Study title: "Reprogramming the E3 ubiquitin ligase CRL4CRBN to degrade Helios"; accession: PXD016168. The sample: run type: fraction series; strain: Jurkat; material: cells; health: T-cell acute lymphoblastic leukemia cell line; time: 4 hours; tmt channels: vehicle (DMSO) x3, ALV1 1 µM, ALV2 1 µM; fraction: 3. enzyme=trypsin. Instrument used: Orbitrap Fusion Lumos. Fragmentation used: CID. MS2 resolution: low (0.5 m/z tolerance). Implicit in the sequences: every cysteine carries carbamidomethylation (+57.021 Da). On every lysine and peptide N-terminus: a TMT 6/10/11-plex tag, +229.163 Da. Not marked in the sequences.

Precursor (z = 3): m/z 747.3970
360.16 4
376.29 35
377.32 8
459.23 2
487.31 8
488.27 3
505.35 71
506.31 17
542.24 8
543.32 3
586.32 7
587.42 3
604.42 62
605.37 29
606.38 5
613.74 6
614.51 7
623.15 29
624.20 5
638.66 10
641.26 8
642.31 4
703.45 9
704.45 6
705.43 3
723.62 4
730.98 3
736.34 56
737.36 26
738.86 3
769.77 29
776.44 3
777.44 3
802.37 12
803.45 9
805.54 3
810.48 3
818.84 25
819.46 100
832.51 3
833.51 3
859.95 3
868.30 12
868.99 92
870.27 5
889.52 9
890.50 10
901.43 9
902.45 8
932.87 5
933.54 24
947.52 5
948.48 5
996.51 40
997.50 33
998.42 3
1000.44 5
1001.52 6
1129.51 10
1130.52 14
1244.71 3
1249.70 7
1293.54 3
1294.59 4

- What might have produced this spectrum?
  * DDYIPYPSIDEVVEK | confident, 99%

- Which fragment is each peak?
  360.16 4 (unassigned)
376.29 35 (y(1))
377.32 8 (y(1)+i)
459.23 2 (unassigned)
487.31 8 (y(2)-18)
488.27 3 (unassigned)
505.35 71 (y(2))
506.31 17 (y(2)+i)
542.24 8 (unassigned)
543.32 3 (unassigned)
586.32 7 (y(3)-18)
587.42 3 (unassigned)
604.42 62 (y(3))
605.37 29 (y(3)+i)
606.38 5 (unassigned)
613.74 6 (unassigned)
614.51 7 (unassigned)
623.15 29 (y(9)^2 or b(3))
624.20 5 (unassigned)
638.66 10 (unassigned)
641.26 8 (unassigned)
642.31 4 (unassigned)
703.45 9 (y(4))
704.45 6 (unassigned)
705.43 3 (unassigned)
723.62 4 (unassigned)
730.98 3 (unassigned)
736.34 56 (b(4))
737.36 26 (b(4)+i)
738.86 3 (unassigned)
769.77 29 (b(11)^2)
776.44 3 (unassigned)
777.44 3 (unassigned)
802.37 12 (unassigned)
803.45 9 (unassigned)
805.54 3 (unassigned)
810.48 3 (unassigned)
818.84 25 (b(12)^2)
819.46 100 (unassigned)
832.51 3 (y(5))
833.51 3 (unassigned)
859.95 3 (unassigned)
868.30 12 (b(13)^2)
868.99 92 (unassigned)
870.27 5 (unassigned)
889.52 9 (unassigned)
890.50 10 (unassigned)
901.43 9 (unassigned)
902.45 8 (unassigned)
932.87 5 (unassigned)
933.54 24 (unassigned)
947.52 5 (y(6))
948.48 5 (unassigned)
996.51 40 (b(6))
997.50 33 (b(6)+i)
998.42 3 (unassigned)
1000.44 5 (unassigned)
1001.52 6 (unassigned)
1129.51 10 (unassigned)
1130.52 14 (unassigned)
1244.71 3 (y(9))
1249.70 7 (unassigned)
1293.54 3 (b(9))
1294.59 4 (unassigned)

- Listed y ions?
  y1, y2, y3, y4, y5, y6 and y9.

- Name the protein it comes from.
  Rap1 GTPase-activating protein 2 (RAP1GAP2, Q684P5), residues 83 to 97.

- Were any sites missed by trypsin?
  The peptide contains none.

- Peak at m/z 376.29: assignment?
  The peak at m/z 376.29 is y(1): the last residue (K), charge 1+.